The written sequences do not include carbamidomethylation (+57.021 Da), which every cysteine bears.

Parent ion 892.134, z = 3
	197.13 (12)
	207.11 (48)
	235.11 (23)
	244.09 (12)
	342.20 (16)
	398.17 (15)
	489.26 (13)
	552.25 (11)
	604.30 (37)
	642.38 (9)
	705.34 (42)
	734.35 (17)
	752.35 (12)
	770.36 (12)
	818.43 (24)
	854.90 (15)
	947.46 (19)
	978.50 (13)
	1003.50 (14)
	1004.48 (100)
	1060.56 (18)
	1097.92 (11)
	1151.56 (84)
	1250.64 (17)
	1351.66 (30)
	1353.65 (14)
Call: SFYTASLLIDVITVFGELTDENVK
Probability correct: 99%
PTMs: none
Formula: C123H192N26O40
Monoisotopic mass: 2673.3789 Da
Matched intensity: 81%
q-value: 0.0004
Protein: Vacuolar protein sorting-associated protein VTA1 homolog (Vta1, G3HAV4)
Location: 117-140
Species: Cricetulus griseus
Observed mass: 2673.380 Da
Fragment ions:
207.11: a2
235.11: b2
244.09: EN internal
342.20: LID internal
398.17: b3
489.26: y4
552.25: b5-H2O
604.30: y5
705.34: y6
752.35: b7-H2O
770.36: b7
818.43: y7
947.46: y8
1004.48: y9
1151.56: y10
1250.64: y11
1351.66: y12

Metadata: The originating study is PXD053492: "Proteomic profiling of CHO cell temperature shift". Material from Cricetulus griseus was analysed. Conditions of this sample: strain: CHO-K1 (monoclonal antibody producing); material: cells; medium: SFM-II; treatment: temperature shift to 31 °C. Digestion enzyme: trypsin. Instrument and fragmentation method: Orbitrap Eclipse, HCD.